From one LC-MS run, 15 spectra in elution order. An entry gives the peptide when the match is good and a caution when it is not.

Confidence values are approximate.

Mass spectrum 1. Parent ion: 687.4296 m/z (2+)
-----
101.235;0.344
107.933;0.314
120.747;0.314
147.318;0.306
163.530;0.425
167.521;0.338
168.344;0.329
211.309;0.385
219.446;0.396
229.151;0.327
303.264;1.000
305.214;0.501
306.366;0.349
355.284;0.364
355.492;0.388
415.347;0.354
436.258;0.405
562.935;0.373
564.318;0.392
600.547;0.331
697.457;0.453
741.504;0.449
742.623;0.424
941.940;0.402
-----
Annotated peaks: none made
Hits: not identified

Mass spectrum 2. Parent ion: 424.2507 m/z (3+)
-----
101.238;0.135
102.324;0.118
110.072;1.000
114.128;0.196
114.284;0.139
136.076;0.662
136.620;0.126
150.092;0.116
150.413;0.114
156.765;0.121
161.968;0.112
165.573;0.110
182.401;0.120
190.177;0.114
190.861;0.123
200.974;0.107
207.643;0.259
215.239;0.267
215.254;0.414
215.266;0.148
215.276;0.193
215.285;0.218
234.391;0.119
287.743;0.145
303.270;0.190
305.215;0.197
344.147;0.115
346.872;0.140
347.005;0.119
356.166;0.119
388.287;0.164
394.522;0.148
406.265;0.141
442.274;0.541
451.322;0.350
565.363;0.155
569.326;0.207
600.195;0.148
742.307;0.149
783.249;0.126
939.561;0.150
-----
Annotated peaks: none made
Hits: unknown

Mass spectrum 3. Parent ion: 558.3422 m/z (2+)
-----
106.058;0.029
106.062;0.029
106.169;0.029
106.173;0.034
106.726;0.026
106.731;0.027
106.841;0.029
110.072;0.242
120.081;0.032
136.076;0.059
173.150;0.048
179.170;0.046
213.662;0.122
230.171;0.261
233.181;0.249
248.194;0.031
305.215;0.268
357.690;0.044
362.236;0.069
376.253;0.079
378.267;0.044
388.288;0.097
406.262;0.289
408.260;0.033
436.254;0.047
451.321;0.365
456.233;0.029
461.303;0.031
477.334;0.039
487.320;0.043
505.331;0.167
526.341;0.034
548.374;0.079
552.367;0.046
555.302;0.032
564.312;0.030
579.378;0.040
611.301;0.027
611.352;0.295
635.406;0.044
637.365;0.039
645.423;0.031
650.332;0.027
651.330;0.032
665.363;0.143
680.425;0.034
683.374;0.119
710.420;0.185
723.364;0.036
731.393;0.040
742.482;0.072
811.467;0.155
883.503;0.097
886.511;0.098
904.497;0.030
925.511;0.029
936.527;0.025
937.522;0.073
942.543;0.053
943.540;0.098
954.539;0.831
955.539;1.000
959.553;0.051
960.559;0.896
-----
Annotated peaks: none made
Hits: no reliable match

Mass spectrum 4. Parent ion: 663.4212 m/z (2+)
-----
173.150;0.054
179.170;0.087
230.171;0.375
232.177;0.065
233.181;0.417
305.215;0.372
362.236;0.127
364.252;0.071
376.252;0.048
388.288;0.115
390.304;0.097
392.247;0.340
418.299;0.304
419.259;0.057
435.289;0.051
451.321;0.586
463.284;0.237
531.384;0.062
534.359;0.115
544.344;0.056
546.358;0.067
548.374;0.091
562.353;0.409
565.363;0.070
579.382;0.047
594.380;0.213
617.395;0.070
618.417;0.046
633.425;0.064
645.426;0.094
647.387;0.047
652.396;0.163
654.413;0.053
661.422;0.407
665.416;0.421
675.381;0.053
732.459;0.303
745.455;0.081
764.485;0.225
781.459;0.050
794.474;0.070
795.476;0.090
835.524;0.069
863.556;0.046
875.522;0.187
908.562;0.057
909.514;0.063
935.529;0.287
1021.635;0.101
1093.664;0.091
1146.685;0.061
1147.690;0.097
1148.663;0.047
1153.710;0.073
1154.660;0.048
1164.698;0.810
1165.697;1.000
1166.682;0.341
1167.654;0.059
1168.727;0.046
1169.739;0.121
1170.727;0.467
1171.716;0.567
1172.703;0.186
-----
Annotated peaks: none made
Hits: none found

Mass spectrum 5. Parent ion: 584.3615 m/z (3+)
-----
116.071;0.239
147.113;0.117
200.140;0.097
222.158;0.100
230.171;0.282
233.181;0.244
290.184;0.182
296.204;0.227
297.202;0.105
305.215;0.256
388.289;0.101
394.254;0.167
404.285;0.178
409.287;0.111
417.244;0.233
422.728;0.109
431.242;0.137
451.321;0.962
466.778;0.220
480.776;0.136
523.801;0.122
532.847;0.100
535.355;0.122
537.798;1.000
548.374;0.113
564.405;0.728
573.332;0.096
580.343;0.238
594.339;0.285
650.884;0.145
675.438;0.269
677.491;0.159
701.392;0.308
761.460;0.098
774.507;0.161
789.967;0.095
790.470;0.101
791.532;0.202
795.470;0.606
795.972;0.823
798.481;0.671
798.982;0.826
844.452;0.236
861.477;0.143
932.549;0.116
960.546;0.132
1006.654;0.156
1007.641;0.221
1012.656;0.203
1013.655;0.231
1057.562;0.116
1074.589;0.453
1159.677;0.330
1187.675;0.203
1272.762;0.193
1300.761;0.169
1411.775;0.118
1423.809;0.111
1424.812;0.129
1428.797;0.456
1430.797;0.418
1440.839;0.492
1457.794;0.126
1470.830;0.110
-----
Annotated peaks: none made
Hits: unassigned

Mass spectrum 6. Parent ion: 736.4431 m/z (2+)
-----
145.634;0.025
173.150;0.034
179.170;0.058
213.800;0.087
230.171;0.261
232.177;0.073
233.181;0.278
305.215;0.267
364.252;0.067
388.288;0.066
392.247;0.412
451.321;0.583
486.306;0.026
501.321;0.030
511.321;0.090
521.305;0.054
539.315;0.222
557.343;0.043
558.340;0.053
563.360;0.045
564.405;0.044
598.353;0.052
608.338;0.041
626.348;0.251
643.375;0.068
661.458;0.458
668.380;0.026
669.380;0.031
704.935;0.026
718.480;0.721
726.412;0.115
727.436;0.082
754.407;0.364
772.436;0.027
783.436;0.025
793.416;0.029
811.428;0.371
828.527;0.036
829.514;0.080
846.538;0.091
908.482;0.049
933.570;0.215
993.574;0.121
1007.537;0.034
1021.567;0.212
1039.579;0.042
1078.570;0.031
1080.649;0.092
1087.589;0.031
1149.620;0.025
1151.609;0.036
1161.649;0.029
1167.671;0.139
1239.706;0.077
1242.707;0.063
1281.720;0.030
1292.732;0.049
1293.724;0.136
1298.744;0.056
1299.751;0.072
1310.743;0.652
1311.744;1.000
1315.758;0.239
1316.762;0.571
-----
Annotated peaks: none made
Hits: no reliable match

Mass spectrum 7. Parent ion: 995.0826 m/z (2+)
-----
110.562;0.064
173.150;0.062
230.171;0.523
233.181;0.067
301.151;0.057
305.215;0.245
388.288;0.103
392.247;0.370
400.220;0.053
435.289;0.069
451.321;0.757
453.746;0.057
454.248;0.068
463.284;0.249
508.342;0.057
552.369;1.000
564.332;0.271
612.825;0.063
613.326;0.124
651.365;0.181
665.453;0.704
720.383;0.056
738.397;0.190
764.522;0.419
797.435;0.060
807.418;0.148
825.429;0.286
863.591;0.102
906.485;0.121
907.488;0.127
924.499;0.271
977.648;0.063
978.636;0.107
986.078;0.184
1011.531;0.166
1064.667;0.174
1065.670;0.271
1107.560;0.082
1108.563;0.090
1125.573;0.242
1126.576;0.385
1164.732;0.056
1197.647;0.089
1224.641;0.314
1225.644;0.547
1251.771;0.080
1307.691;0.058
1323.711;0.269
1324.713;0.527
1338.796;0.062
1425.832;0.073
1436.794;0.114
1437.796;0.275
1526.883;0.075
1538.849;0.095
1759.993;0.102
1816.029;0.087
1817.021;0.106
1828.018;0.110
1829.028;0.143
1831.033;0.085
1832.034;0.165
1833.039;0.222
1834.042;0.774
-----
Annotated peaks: none made
Hits: unidentified

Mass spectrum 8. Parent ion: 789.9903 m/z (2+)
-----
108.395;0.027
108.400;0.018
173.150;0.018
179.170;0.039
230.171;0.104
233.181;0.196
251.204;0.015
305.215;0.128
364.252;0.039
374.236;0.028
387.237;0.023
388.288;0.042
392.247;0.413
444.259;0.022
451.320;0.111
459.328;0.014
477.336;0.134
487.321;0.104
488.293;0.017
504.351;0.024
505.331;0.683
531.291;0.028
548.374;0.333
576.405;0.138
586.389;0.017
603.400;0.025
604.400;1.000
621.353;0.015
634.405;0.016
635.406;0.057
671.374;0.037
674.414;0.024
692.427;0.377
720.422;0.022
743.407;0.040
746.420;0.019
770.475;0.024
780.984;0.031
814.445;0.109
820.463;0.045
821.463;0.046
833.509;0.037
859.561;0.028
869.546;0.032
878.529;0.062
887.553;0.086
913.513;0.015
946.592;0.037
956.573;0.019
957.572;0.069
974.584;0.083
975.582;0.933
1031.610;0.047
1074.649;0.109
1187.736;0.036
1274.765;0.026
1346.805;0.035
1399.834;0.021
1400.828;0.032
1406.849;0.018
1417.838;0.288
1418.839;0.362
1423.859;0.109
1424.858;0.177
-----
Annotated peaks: none made
Hits: unknown

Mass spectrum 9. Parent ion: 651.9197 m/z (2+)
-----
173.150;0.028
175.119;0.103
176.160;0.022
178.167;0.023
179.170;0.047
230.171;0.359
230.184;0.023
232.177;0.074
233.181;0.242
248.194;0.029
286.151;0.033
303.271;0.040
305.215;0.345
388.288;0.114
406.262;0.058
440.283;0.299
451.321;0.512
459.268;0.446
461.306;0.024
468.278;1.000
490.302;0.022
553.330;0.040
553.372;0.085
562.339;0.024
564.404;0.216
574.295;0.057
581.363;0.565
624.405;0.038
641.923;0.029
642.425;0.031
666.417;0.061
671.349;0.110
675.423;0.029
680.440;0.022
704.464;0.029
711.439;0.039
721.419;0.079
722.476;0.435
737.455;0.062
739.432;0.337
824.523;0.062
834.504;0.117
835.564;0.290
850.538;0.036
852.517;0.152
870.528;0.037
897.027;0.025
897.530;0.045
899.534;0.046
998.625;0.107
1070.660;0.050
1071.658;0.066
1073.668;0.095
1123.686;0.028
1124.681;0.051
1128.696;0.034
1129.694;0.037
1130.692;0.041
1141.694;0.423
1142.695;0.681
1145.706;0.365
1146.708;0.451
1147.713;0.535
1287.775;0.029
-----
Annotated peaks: none made
Hits: unassigned

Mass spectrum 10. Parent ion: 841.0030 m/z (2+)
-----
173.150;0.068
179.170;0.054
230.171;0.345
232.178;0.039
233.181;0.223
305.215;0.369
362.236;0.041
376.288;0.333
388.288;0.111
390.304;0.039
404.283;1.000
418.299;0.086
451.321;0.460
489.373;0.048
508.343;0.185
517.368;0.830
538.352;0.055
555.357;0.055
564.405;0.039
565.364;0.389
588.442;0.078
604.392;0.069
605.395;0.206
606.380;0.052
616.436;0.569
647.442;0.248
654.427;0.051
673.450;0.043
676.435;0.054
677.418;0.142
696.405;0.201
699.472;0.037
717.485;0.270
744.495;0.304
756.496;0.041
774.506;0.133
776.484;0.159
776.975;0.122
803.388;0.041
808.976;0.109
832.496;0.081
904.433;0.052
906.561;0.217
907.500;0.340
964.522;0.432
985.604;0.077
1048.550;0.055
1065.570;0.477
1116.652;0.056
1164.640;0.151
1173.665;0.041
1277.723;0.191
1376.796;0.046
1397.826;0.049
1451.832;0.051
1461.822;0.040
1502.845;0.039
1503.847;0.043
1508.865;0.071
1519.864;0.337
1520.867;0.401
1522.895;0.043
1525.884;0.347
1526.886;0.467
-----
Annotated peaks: none made
Hits: none found

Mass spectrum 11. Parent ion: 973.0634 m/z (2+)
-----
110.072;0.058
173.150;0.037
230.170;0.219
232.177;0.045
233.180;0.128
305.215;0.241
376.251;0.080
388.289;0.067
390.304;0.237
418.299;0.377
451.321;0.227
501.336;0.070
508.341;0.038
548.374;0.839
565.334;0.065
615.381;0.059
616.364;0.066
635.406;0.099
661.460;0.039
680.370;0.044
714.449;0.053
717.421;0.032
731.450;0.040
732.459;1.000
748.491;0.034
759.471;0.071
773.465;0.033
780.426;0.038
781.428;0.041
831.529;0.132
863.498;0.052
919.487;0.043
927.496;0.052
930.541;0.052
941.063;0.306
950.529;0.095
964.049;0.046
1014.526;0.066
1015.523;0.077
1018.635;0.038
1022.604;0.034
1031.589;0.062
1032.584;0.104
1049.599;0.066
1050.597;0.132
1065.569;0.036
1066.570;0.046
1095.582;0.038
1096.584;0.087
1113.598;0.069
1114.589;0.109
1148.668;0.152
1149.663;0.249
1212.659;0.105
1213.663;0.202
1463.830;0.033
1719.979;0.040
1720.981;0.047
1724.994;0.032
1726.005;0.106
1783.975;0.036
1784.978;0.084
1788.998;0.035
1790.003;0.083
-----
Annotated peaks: none made
Hits: no peptide assigned
Seems to contain ions of: (tmtpro)-IM(ox)NTFSVVPSPK(tmtpro) (2+, m/z 972.56): y1 451.32, y2 548.37, b2 565.33, y3 635.41, y4 732.46, b4 780.43, y5 831.53, b5 927.50, b6 1014.53, b7 1113.60, b8 1212.66

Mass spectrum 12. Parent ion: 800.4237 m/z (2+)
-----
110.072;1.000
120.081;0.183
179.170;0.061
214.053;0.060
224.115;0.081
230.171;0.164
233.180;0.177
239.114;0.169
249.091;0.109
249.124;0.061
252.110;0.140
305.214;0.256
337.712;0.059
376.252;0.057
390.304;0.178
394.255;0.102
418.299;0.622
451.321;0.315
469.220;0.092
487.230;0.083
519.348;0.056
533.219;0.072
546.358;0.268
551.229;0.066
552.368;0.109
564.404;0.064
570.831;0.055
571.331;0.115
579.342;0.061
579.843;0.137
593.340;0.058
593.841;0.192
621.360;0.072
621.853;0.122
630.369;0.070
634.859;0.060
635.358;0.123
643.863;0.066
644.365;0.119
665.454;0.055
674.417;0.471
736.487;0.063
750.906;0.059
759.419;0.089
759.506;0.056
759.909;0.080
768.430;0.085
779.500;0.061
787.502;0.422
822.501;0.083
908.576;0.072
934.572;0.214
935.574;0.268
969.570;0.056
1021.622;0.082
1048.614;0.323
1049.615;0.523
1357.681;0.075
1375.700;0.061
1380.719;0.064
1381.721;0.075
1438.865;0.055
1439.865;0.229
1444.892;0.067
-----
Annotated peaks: none made
Hits: no confident match

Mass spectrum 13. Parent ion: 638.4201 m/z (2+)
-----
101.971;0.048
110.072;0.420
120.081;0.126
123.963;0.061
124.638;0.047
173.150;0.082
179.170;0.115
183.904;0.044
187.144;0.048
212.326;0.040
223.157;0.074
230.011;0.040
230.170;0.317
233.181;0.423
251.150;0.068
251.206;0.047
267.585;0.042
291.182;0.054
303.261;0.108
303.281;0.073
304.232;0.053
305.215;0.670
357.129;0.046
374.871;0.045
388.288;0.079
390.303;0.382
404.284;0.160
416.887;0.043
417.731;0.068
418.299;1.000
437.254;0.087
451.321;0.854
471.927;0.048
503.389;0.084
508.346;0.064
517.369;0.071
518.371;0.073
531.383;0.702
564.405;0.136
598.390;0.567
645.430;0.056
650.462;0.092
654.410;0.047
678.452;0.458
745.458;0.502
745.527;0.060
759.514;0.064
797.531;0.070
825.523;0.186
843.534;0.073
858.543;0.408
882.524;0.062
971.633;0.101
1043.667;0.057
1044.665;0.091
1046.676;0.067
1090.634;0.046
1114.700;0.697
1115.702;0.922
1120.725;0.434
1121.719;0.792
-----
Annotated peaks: none made
Hits: no peptide assigned

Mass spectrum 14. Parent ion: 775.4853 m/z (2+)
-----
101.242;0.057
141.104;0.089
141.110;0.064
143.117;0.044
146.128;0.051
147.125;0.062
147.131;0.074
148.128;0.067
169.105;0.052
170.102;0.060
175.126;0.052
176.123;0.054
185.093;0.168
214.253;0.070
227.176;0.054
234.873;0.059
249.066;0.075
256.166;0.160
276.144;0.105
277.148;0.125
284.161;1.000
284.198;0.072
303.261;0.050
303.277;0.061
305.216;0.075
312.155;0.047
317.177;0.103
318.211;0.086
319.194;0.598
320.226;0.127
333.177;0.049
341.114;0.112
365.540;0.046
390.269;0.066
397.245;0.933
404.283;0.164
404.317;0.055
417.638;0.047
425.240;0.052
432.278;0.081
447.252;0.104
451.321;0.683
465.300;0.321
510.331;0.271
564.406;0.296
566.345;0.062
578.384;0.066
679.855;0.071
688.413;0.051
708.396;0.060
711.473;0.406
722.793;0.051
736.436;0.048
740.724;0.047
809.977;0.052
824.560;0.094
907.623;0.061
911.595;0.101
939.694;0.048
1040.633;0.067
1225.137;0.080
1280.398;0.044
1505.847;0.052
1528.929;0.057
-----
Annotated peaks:
y1 451.32
y2 564.41
y3 711.47
y4 824.56
y5 911.60
y6 1040.63
b2 185.09
b3 284.16
b4 397.25
b5 510.33
b7-H2O 708.40
a3 256.17
internal-IL 227.18
internal-AVI 284.20
tag ion 305.22
Hits:
1. (ac)-AAVILESIFLK(tmtpro)	0.95
PTMs: acetylation on the N-terminus and a TMTpro tag on K11 | Elemental formula: C68[13C]7H125N13[15N]2O19 | Calculated monoisotopic mass: 1548.9452 Da | Error: +7.0 ppm | Share of listed intensity explained: 52% | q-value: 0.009

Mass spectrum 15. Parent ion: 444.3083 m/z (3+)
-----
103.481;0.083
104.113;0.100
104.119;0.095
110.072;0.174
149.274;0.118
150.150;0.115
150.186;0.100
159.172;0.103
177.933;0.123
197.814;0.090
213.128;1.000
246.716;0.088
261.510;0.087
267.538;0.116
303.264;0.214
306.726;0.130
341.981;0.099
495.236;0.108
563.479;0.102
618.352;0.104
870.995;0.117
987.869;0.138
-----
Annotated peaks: none made
Hits: no reliable match

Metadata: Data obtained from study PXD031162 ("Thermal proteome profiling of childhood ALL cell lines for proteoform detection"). Taxon: Homo sapiens. Thermal proteome profiling of 20 childhood B cell precursor acute lymphoblastic leukemia cell lines was used to detect functional proteoform groups from peptide melting curves and to link proteoform thermal stability to drug sensitivity. Each TMTpro 16-plex set combines eight heating temperatures (41–63 °C) of two cell lines and was deeply fractionated by HiRIEF before LC-MS/MS. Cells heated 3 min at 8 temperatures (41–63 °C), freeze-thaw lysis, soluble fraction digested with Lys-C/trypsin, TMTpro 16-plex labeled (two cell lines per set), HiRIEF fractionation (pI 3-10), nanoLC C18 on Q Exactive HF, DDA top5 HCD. The digestion used trypsin. Fragment spectra were generated by HCD and measured on Q Exactive HF.